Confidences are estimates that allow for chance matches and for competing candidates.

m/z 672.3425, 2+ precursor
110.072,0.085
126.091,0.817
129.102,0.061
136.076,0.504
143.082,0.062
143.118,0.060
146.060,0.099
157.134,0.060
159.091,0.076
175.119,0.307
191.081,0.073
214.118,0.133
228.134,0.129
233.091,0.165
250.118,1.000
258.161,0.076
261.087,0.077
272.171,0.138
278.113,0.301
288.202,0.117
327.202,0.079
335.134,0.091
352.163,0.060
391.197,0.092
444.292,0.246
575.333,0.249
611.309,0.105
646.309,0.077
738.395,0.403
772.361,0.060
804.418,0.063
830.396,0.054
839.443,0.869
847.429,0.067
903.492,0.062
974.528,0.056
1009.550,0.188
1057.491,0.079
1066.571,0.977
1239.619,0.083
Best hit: NYGK(+42.01)TYMGVIR - almost certain, 99%
Monoisotopic mass: 1342.6704 Da | Error: +0.1 ppm | Cleavages seen: 8 of 10 | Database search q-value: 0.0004 | Neutral mass: 1342.670 Da | Order not shown by the fragments: N1-Y2, G8-V9
Peak labels:
a2+: 250.118
y9+: 1066.571
y7+: 839.443
imm. K(ac)-NH3: 126.091
imm. Y: 136.076
y6+: 738.395
y1+: 175.119
b2+: 278.113
y5+: 575.333
y4+: 444.292
y8+: 1009.550
int(GK(+42.01)): 228.134
y2+: 288.202
int(YGK(+42.01)): 391.197
b3+: 335.134
b2-NH3+: 261.087
imm. K(ac): 143.118

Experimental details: Material from Streptomyces coelicolor was analysed. Sample details: strain: M145; material: mycelium cells; medium: TSB with 50 mM glucose; time: log phase, 2 days. Digestion was done with trypsin. Fragmentation by HCD; spectra measured on Q Exactive HF-X.